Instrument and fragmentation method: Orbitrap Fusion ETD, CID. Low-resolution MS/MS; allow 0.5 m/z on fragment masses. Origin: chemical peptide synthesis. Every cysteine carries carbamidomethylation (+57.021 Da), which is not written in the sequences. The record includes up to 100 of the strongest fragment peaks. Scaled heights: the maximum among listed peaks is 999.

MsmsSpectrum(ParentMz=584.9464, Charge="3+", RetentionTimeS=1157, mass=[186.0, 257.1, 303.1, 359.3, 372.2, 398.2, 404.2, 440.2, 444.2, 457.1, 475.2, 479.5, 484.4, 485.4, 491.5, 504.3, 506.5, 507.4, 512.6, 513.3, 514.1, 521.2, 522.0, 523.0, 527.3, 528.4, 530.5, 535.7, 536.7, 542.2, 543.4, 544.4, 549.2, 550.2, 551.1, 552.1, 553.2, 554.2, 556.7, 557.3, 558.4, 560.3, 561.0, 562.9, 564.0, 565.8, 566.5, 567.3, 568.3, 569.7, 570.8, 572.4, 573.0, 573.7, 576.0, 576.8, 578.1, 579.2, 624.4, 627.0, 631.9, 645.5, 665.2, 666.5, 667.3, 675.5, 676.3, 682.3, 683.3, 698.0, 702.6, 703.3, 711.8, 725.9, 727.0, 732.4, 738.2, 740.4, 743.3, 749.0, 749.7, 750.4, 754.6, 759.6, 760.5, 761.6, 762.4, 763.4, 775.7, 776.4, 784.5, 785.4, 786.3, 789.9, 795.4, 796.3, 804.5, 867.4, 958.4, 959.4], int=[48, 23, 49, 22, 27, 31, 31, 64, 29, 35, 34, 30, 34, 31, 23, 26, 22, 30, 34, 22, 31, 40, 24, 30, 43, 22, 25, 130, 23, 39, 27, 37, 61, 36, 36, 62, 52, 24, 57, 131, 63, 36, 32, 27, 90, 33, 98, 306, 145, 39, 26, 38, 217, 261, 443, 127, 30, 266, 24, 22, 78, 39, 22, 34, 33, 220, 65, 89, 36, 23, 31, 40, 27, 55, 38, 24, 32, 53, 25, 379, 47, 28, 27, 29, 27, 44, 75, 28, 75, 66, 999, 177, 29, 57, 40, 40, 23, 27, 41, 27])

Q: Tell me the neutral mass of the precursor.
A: Neutral mass: 1751.817 Da; formula: (m/z − 1.00728) × 3.

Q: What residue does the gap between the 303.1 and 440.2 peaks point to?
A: The observed gap, 137.1, agrees with the residue mass of histidine (H), 137.1.

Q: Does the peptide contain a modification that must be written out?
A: No modification to report.

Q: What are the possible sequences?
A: GKAFSCGSYLNQHQR [99%]

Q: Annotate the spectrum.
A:
186.0  b2
257.1  b3
303.1  y2
404.2  b4
440.2  y3
579.2  precursor-H2O+++
675.5  y11++
682.3  y5
683.3  y5 isotope
749.0  y12++
784.5  y13++

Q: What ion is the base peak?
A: m/z 784.5 corresponds to y13++, i.e. the last 13 residues (AFSCGSYLNQHQR), charge 2+.